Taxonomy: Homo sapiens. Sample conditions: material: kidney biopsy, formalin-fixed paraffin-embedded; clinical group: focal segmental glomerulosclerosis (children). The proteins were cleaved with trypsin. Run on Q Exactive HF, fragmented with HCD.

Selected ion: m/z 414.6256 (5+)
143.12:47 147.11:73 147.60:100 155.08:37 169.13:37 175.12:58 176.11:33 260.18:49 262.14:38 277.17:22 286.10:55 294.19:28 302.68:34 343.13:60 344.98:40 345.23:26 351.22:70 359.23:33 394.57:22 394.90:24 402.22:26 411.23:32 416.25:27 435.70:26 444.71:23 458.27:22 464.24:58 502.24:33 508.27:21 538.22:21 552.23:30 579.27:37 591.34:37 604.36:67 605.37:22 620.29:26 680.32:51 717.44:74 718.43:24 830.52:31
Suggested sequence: K(me2)HGPVGLLHVDAHTDTTDK
Posterior probability: 85%
Calculated monoisotopic mass: 2068.0702 Da; Precursor mass error: +10.4 ppm; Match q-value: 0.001; Protein: Guanidino acid hydrolase, mitochondrial (AGMAT, Q9BSE5); Organism: Homo sapiens; Observed mass: 2068.092 Da; Order not fixed by the main ion series: K1-H2, P4-G6, H9-D11, A12-H13
Assigned peaks:
147.60	b2^2
717.44	b7
147.11	y1
351.22	b3
604.36	b6
464.24	y4
680.32	y6
262.14	y2
591.34	b11^2
155.08	internal GP
579.27	y5
302.68	b6^2
176.11	b3^2
359.23	b7^2
830.52	b8
294.19	b2
435.70	y8-H2O^2
620.29	y11^2
394.90	b11^3 iso1
444.71	y8^2
277.17	b2-NH3
394.57	b11^3